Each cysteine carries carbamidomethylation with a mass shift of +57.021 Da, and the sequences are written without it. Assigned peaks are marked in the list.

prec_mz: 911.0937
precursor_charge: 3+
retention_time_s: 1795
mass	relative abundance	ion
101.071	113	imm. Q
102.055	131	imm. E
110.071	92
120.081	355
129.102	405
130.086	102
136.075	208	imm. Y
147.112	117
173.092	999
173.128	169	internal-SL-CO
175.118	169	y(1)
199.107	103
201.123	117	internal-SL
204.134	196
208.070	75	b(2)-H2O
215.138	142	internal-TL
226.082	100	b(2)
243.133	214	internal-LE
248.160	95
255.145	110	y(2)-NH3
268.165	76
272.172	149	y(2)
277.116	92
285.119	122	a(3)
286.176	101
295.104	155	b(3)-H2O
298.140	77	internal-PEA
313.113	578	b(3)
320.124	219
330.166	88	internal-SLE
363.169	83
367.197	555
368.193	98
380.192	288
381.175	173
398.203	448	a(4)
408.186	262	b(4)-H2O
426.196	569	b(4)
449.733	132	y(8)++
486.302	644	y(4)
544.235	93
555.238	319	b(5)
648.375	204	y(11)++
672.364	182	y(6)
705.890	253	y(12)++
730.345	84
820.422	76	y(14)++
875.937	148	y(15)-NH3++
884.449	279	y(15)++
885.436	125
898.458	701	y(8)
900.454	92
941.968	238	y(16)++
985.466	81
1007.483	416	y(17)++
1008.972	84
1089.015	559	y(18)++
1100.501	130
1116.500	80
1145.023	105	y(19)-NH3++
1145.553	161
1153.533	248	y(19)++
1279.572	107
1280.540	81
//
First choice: [Gln->pyro-Glu]-QNSLEYMDQNDDRLKPEADTLPR
Confidence: very strong
PTMs: cyclisation to pyroglutamate on the N-terminus
Calculated monoisotopic mass: 2730.2555 Da
Backbone bonds with an ion: 15 of 22
Observed mass: 2730.259 Da
Order taken from the database: Q1-N2, N10-D11, R13-K15, P16-E17, A18-D19, T20-L21

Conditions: Taxon: Homo sapiens. Conditions of this sample: run type: fraction series; material: post-mortem brain tissue; clinical group: dementia; fraction: ERLIC fraction 12. The peptides come from proteins digested with trypsin. Ions fragmented via HCD.